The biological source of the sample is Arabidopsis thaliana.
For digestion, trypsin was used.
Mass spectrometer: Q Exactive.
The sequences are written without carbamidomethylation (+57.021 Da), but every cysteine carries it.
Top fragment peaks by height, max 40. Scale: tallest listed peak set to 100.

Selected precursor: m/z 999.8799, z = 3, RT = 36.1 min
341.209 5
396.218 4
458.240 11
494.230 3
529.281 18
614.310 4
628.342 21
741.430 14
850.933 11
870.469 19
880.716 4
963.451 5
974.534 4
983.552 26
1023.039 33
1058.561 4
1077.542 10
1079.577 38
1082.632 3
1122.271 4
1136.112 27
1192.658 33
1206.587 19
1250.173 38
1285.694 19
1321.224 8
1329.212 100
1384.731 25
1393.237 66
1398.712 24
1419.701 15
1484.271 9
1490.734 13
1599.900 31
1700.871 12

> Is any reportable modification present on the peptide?
No.

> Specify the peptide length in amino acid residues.
Number of residues: 27.

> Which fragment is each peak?
458.240 is y4, 529.281 is y5, 628.342 is y6, 741.430 is y7, 870.469 is y8, 983.552 is y9, 1082.632 is y10, 1398.712 is y13, 1023.039 is y18^2, 1079.577 is y19^2, 1136.112 is y20^2, 1192.658 is y21^2, 1250.173 is y22^2, 1285.694 is y23^2, 1329.212 is y24^2, 1393.237 is y25^2, 614.310 is b6, 1599.900 is b14, 1384.731 is y25-17^2

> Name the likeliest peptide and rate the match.
1. VIQSADLLLYDRLVSNDVLELVAPDAR | confident

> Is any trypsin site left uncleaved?
Missed cleavage count: 1; located after R12.

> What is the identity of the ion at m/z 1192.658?
The annotation at m/z 1192.658 is y21^2, which stands for the last 21 residues (LLLYDRLVSNDVLELVAPDAR), charge 2+.

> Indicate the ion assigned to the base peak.
The peak at m/z 1329.212 belongs to y24^2, i.e. the last 24 residues (SADLLLYDRLVSNDVLELVAPDAR), charge 2+.